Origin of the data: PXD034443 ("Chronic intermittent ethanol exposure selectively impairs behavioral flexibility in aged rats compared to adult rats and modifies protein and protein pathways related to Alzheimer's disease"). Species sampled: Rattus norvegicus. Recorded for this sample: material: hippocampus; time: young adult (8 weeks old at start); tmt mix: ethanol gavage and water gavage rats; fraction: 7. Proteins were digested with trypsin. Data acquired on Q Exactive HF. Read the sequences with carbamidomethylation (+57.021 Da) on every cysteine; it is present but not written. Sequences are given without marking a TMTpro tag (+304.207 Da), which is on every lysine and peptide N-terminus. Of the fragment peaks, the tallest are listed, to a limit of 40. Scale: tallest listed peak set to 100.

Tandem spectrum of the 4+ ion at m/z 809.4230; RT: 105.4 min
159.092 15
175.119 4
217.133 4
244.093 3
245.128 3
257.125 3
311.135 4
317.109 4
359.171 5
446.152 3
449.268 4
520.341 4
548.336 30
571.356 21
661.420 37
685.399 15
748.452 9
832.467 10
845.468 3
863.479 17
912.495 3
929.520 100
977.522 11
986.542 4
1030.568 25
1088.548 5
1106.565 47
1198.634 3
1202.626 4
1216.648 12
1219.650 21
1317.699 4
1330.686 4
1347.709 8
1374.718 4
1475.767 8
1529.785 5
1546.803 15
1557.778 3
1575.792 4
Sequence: SGVISDNELQQALSNGTWTPFNPVTVR (prob. 99%)
Molecular formula: C136[13C]7H225N37[15N]2O46 | Matched intensity: 98% | Backbone bonds with an ion: 21 of 26 | Residues whose order the peaks leave open: S1-G2, S14-N15, P23-V26
Marked peaks: 175.119 -> y1; 571.356 -> y5; 685.399 -> y6; 832.467 -> y7; 929.520 -> y8; 1030.568 -> y9; 1216.648 -> y10; 1317.699 -> y11; 1374.718 -> y12; 1575.792 -> y14; 449.268 -> b2; 548.336 -> b3; 661.420 -> b4; 748.452 -> b5; 863.479 -> b6; 977.522 -> b7; 1106.565 -> b8; 1219.650 -> b9; 1347.709 -> b10; 1475.767 -> b11; 1546.803 -> b12; 912.495 -> y8-NH3; 1198.634 -> y10-H2O; 1557.778 -> y14-H2O; 845.468 -> b6-H2O; 1088.548 -> b8-H2O; 1202.626 -> b9-NH3; 1330.686 -> b10-NH3; 1529.785 -> b12-NH3; 520.341 -> a3; 217.133 -> internal PF-CO; 244.093 -> internal NE; 245.128 -> internal PF; 257.125 -> internal QQ; 317.109 -> internal SDN; 359.171 -> internal PFN; 446.152 -> internal SDNE; 159.092 -> imm(W)